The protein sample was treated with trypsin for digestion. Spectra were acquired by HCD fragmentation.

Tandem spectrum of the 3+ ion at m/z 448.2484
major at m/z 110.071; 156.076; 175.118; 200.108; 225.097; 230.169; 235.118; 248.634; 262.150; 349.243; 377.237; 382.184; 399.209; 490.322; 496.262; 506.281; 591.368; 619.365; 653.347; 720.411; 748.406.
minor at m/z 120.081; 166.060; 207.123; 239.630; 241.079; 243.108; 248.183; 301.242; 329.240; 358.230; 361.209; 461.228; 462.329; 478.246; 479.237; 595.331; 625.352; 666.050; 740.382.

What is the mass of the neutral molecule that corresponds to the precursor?
That works out to 1341.723 Da: (m/z − 1.00728) × 3.

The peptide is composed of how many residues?
Length: 9 residues.

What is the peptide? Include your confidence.
[TMT6plex]-FLEEVPHSR
Probability correct: 99%

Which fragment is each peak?
496.262 [y4], 619.365 [b3], 748.406 [b4], 377.237 [b1], 490.322 [b2], 235.118 [internal PH], 230.169 [whole tag], 399.209 [y3], 248.634 [y4 2+], 110.071 [imm. H], 720.411 [a4], 262.150 [y2], 175.118 [y1], 200.108 [y3 2+], 591.368 [a3], 349.243 [a1], 225.097 [internal HS], 382.184 [y3-NH3], 479.237 [y4-NH3], 120.081 [imm. F], 239.630 [y4-H2O 2+], 462.329 [a2], 207.123 [internal PH-CO], 595.331 [y5], 478.246 [y4-H2O]

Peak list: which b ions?
b1, b2, b3 and b4.

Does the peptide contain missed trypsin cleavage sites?
The peptide contains none.

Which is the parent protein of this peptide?
Ribitol-5-phosphate transferase FKTN (Fktn, Q8R507, Mus musculus), residues 238 to 246.